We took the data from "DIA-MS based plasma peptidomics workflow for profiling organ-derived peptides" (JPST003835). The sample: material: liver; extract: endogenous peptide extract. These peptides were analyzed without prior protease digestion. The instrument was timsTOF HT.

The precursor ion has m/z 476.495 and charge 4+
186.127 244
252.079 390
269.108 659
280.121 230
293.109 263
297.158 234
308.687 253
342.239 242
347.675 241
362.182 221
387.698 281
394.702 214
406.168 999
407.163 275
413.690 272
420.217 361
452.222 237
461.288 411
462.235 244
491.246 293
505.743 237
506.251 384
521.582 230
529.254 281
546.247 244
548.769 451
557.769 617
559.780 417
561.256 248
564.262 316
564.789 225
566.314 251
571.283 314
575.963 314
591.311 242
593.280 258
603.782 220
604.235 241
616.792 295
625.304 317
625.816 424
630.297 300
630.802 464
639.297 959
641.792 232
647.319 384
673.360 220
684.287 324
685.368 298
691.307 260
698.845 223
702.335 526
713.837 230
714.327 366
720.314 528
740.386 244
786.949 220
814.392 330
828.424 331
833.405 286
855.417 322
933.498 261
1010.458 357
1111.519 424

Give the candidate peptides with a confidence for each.
MHHQSVLHSGYFHPLL, very strong, 99%

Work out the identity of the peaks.
269.11 = b2+; 342.24 = y3+; 406.17 = b3+; 461.29 = y4-H2O+; 529.25 = b9++; 548.77 = b10-H2O++; 557.77 = b10++; 591.31 = y15+++; 604.24 = b5-NH3+; 630.30 = b11-H2O++; 630.80 = b11-H2O++ isotope; 639.30 = b11++; 685.37 = y12++; 720.31 = b6+; 740.39 = y13-H2O++; 833.41 = b7+; 933.50 = y8+

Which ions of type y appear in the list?
y3, y8, y12 and y15.

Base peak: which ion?
At m/z 406.168: b3+, corresponding to the first 3 residues (MHH), charge 1+.